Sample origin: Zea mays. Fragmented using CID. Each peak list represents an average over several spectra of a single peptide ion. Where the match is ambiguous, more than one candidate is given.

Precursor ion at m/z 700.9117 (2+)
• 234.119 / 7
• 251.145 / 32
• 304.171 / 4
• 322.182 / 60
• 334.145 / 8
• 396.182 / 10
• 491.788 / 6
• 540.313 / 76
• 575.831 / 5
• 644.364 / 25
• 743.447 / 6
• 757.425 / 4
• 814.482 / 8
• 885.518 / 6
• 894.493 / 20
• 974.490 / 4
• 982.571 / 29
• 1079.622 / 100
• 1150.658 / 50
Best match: IHAPPAAVWAIVR, probability 99%
Calculated mass: 1399.8088 Da
Share of listed intensity explained: 84%
Peaks accounted for: 251.145 -> b2 | 304.171 -> b3-H2O | 322.182 -> b3 | 491.788 -> y9²⁺ | 540.313 -> y10²⁺ | 575.831 -> y11²⁺ | 743.447 -> y6 | 757.425 -> b8 | 814.482 -> y7 | 885.518 -> y8 | 982.571 -> y9 | 1079.622 -> y10 | 1150.658 -> y11